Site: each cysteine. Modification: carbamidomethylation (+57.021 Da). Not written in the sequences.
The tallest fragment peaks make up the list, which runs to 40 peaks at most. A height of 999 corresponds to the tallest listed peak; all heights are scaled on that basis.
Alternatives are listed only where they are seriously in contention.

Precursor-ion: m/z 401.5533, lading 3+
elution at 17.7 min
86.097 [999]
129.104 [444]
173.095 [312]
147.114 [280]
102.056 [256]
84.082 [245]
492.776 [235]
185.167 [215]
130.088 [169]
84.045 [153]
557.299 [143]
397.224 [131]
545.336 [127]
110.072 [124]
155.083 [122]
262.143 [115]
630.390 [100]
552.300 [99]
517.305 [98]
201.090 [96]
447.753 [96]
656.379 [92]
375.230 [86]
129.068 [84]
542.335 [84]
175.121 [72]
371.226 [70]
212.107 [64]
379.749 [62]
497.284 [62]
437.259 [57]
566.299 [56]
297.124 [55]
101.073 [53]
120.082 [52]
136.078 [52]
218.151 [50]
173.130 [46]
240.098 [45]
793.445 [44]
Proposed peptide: AEEDKLEQIK (99%)
Formula: C51H87N13O20
Explained intensity: 65%
Cleavages seen: 7 of 9
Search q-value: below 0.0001
Protein: Prolyl 4-hydroxylase subunit alpha-1 (P4HA1, P13674)
Location: 48-57
Species: Homo sapiens
Observed mass: 1201.638 Da
Order taken from the database: E7-I9
Labelled peaks:
mz,ion
84.05,immonium E-H2O
84.08,immonium K-NH3
86.10,immonium L/I
101.07,immonium Q
102.06,immonium E
129.10,y1-H2O
130.09,y1-NH3
147.11,y1
173.10,a2
201.09,b2
379.75,y6++
437.26,y7++
492.78,y8-H2O++
517.31,y4
557.30,y9-H2O++
566.30,y9++
630.39,y5

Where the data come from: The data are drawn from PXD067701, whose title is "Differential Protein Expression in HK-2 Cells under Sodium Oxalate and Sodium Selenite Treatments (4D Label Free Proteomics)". Origin (species): Homo sapiens. Recorded for this sample: strain: HK-2; material: cells; treatment: sodium oxalate. Digestion enzyme: trypsin. The peptide ions were fragmented by HCD; the mass spectrometer was Q Exactive.